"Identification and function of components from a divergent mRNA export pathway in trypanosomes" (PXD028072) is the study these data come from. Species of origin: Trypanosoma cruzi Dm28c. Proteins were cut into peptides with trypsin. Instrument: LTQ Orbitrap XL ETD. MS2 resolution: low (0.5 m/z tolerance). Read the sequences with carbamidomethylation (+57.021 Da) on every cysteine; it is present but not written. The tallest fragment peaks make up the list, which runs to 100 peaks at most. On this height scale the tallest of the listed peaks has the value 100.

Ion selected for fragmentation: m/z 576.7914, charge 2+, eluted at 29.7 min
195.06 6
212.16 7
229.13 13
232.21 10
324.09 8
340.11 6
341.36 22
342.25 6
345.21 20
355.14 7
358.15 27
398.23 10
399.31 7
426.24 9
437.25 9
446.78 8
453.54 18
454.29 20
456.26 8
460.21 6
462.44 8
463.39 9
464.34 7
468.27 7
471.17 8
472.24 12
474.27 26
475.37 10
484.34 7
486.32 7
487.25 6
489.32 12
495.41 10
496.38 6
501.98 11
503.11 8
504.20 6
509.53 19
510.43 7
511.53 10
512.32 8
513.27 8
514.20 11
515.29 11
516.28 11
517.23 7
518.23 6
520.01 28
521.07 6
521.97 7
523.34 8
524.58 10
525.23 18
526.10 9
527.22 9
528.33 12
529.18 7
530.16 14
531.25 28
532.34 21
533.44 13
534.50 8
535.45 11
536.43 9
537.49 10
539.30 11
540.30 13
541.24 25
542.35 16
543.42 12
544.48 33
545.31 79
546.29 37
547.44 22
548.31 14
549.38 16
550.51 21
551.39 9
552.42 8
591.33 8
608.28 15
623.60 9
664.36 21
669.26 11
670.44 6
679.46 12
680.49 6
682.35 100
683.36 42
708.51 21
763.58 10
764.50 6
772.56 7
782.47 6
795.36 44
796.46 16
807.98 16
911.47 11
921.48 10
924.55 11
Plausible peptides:
* NNELHAEIGR - almost certain, 99%
Molecular formula: C47H77N17O17
Calculated mass: 1151.5683 Da
Mass error: -0.1 ppm
Matched intensity: 37%
Cleavages seen: 7 of 9
Protein match: Flagellar attachment zone protein 1 (TCDM_07343, V5BAB9)
Residues the ladder does not order: G9-R10
Assignments: 682.35 = y6 | 545.31 = y5 | 795.36 = y7 | 683.36 = y6 isotope | 546.29 = y5 isotope | 358.15 = b3 | 474.27 = y4 | 664.36 = y6-H2O | 345.21 = y3 | 796.46 = y7 isotope | 608.28 = b5 | 229.13 = b2 | 924.55 = y8 | 921.48 = b8 | 232.21 = y2 | 398.23 = y7²⁺ | 475.37 = y4 isotope | 591.33 = b5-NH3 | 471.17 = b4 | 456.26 = y4-H2O | 212.16 = b2-NH3 | 340.11 = b3-H2O